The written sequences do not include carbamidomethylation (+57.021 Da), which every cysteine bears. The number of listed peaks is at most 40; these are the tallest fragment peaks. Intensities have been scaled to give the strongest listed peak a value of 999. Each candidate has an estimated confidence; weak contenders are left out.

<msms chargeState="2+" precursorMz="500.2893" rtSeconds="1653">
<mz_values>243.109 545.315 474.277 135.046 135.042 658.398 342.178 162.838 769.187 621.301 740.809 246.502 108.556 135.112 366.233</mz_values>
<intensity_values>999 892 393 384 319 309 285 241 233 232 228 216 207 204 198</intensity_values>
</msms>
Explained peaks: y4 = 545.315; y5 +L = 658.398; b3 +VQN = 342.178
First choice: VQNLVDRR (confidence 80%)
Observed mass: 998.564 Da

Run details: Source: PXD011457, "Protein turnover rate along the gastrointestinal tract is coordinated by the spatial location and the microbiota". The sample was obtained from Mus musculus. Sample details: fraction: SAX fraction pH 11. The proteins had been digested by trypsin. For these spectra the fragmentation method was HCD.